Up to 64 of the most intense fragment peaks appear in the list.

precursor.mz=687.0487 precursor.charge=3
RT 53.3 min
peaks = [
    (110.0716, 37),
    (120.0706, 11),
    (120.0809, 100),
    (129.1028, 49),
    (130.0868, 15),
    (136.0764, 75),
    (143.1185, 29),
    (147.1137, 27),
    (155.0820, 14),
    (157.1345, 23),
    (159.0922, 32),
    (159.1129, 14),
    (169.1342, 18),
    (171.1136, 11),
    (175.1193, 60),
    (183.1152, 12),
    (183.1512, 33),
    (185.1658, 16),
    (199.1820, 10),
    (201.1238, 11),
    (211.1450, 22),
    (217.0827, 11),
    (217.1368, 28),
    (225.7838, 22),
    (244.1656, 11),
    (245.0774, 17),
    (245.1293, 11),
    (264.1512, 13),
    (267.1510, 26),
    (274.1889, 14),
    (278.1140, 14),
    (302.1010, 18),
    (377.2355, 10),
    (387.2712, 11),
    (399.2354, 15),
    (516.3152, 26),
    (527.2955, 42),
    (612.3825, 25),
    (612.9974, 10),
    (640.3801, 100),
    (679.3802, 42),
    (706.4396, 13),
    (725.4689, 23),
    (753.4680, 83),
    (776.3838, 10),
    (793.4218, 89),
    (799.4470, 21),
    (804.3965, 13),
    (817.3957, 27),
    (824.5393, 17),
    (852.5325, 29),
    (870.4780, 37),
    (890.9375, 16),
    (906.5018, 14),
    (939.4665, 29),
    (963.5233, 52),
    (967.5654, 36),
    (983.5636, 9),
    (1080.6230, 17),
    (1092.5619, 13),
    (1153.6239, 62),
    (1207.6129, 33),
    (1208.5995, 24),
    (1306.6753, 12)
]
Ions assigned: 175.1193 -> y1, 274.1889 -> y2, 387.2712 -> y3, 516.3152 -> y4, 679.3802 -> y5, 793.4218 -> y6, 906.5018 -> y7, 963.5233 -> y8, 1092.5619 -> y9, 1306.6753 -> y11, 399.2354 -> b3, 527.2955 -> b4, 264.1512 -> b4++, 640.3801 -> b5, 753.4680 -> b6, 377.2355 -> b6++, 852.5325 -> b7, 967.5654 -> b8, 1153.6239 -> b10, 612.3825 -> a5, 725.4689 -> a6, 824.5393 -> a7, 143.1185 -> internal GI-CO, 171.1136 -> internal GI, 217.0827 -> internal DE-CO, 245.0774 -> internal DE, 278.1140 -> internal NY, 302.1010 -> internal DEG, 136.0764 -> Y immonium
What it could be: {"RLEQLLVDEGINYEIVR": 0.90}
Modified residues: none; Intensity explained: 55%; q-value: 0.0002; Residues the ladder does not order: R1-E3

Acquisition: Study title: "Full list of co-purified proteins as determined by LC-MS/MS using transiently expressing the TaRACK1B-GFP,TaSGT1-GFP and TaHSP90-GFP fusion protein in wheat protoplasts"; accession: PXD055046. Sample species: Triticum aestivum. Sample details: material: protoplasts; genotype: transient expression of TaSGT1-GFP; treatment: bait TaSGT1-GFP; time: 16 h after transfection; extract: immunoprecipitation eluate. Digest: trypsin. Fragmented using HCD.